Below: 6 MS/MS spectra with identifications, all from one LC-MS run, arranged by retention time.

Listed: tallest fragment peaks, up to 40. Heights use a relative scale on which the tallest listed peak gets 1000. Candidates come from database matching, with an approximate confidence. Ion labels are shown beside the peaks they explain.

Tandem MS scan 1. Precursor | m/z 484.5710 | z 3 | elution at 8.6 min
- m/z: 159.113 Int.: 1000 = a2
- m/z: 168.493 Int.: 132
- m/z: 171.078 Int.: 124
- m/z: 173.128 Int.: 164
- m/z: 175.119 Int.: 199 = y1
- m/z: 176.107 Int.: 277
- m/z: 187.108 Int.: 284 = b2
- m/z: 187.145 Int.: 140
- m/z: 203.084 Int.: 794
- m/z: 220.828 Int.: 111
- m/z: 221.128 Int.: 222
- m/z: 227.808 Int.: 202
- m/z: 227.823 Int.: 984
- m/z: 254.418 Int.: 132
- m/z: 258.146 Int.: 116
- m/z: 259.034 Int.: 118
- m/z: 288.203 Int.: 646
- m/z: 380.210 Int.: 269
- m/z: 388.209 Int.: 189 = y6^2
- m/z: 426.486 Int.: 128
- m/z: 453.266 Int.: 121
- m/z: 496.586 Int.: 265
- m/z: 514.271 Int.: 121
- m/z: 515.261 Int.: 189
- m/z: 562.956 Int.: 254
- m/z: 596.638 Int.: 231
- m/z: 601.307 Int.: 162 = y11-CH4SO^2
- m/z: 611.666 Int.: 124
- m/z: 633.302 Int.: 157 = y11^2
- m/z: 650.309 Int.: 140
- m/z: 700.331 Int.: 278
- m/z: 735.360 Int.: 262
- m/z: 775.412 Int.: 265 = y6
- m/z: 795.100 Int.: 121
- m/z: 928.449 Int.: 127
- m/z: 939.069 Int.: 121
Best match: SVTAGM(ox)NPM(ox)DLKR (very likely, 90%)
Modifications: oxidation on M6 and oxidation on M9
Monoisotopic mass: 1450.6908 Da

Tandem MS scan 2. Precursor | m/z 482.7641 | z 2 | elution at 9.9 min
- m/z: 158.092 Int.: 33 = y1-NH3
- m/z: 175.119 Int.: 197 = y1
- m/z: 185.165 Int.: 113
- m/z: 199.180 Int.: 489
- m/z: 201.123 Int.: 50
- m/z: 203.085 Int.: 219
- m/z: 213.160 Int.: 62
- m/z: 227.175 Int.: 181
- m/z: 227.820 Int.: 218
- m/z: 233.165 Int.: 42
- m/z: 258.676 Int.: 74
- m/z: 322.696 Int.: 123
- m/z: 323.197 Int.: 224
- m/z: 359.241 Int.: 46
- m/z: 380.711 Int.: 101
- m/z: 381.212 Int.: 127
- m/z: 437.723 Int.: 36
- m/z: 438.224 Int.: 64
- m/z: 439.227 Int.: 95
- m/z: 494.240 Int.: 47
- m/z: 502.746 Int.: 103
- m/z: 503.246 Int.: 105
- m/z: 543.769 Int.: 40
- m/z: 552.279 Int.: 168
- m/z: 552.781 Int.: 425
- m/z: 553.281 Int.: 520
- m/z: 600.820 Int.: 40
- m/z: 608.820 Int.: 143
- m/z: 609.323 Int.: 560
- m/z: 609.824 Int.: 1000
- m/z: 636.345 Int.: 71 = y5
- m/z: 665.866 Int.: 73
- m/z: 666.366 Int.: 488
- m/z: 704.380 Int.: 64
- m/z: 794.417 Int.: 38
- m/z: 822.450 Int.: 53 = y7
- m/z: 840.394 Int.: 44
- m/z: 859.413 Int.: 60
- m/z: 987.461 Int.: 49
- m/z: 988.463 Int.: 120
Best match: AASVANYLR (very likely, 90%)
Modifications: none
Monoisotopic mass: 963.5138 Da

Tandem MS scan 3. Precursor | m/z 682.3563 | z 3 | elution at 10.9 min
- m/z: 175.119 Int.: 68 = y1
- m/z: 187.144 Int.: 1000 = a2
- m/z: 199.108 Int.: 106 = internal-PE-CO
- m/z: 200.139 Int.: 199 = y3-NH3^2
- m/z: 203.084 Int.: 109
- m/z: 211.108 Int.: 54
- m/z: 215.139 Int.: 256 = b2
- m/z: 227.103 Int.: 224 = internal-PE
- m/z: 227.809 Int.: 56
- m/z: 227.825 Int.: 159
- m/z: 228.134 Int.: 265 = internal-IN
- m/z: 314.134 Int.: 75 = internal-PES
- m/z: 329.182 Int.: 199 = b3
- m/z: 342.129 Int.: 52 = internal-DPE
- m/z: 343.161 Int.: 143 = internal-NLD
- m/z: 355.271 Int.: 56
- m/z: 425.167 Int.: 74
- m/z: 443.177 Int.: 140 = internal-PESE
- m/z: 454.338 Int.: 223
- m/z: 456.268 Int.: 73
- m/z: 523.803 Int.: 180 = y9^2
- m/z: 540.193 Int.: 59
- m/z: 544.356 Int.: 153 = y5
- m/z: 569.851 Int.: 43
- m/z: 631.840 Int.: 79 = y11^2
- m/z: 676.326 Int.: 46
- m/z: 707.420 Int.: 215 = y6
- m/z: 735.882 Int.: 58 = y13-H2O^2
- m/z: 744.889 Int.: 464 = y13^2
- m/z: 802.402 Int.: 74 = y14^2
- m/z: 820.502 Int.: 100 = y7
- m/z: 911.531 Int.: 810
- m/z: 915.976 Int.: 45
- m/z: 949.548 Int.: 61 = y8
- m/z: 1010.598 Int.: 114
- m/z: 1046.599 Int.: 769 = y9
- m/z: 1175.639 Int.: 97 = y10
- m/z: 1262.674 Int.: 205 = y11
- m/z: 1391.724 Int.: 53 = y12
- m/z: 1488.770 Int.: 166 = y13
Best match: TINLDPESEPEIYGAIKR (near certain, 99%)
Modifications: none
Monoisotopic mass: 2044.0477 Da
Protein match: Phosphoenolpyruvate carboxykinase (ATP) (pckA, A0A698FFU0)
Position in protein: 270-287
Organism: Campylobacter jejuni

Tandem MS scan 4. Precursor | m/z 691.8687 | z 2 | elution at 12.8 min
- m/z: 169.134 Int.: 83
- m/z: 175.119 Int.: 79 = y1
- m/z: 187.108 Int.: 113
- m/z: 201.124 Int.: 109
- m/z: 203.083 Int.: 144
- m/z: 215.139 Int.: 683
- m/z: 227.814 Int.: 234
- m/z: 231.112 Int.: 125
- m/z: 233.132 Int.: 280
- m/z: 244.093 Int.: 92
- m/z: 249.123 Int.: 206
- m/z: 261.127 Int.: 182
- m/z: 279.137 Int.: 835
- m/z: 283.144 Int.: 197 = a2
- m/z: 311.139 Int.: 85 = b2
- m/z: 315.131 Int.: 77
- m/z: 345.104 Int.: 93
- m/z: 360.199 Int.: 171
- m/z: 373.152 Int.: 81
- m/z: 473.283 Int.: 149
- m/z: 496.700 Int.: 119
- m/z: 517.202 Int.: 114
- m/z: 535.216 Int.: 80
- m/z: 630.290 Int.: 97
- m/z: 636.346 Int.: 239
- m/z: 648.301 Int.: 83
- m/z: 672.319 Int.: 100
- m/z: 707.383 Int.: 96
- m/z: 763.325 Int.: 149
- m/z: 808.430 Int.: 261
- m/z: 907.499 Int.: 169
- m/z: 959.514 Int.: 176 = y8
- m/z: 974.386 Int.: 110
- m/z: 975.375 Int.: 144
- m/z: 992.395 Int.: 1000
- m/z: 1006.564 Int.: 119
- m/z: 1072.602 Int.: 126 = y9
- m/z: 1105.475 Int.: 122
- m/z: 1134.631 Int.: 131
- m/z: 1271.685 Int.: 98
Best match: FYLSLEDNLLR (very likely, 90%)
Modifications: none
Monoisotopic mass: 1381.7242 Da
Protein match: Protein translocase subunit SecA (secA, Q0P9V7)
Position in protein: 551-561
Organism: Campylobacter jejuni

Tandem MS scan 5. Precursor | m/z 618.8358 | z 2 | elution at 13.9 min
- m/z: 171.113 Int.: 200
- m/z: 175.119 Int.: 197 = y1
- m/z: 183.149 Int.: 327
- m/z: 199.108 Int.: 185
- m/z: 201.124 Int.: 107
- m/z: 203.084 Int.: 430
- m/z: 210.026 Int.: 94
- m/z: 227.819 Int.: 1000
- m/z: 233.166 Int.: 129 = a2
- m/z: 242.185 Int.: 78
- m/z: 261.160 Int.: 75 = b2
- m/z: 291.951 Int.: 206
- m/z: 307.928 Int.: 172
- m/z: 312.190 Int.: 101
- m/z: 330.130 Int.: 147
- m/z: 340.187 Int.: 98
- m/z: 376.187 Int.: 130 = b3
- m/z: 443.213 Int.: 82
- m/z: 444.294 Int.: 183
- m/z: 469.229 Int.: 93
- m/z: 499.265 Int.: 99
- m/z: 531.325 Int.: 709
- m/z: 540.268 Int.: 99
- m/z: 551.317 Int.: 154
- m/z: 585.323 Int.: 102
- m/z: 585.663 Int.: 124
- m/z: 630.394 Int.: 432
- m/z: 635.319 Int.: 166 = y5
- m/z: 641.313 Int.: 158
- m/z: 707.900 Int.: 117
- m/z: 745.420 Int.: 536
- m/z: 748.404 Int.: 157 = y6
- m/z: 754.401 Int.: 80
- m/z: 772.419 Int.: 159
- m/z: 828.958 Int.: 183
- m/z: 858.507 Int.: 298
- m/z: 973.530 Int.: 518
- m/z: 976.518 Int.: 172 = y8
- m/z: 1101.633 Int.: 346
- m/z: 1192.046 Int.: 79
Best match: LFDIISEMIR (very likely, 90%)
Modifications: none
Monoisotopic mass: 1235.6584 Da
Probable second peptide in the scan: TPLEEAIKDIDVSGVLR (3+, m/z 619.01): 199.11 (b2), 312.19 (b3), 444.29 (y4), 531.33 (y5), 630.39 (y6), 641.31 (b6), 745.42 (y7), 754.40 (b7), 858.51 (y8), 973.53 (y9), 1101.63 (y10)

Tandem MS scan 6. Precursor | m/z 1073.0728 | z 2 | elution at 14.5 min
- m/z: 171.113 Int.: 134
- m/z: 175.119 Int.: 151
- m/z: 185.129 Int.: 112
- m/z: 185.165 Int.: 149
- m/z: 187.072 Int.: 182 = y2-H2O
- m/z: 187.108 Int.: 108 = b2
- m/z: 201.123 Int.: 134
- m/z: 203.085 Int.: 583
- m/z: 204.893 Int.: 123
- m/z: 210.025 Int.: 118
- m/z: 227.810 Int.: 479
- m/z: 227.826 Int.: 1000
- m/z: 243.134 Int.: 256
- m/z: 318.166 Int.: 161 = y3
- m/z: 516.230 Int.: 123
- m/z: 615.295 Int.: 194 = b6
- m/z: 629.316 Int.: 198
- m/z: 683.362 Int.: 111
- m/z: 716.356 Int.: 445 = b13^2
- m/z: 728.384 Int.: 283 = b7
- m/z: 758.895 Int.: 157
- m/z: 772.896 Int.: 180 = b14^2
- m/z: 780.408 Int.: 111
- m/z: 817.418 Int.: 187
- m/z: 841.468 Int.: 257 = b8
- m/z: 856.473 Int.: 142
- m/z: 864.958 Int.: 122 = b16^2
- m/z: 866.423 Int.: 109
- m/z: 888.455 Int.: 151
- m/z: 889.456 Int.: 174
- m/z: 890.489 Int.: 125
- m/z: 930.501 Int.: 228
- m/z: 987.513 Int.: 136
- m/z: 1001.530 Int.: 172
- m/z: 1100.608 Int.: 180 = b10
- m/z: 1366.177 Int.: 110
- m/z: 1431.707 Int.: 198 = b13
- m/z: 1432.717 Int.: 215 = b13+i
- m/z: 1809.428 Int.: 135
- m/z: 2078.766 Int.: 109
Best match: VSGEELLIMKESDILAVLEG (very likely, 90%)
Modifications: none
Monoisotopic mass: 2144.1286 Da

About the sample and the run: Enzymatic digestion was performed using trypsin. The mass spectrometer used for acquisition was Orbitrap Exploris 240.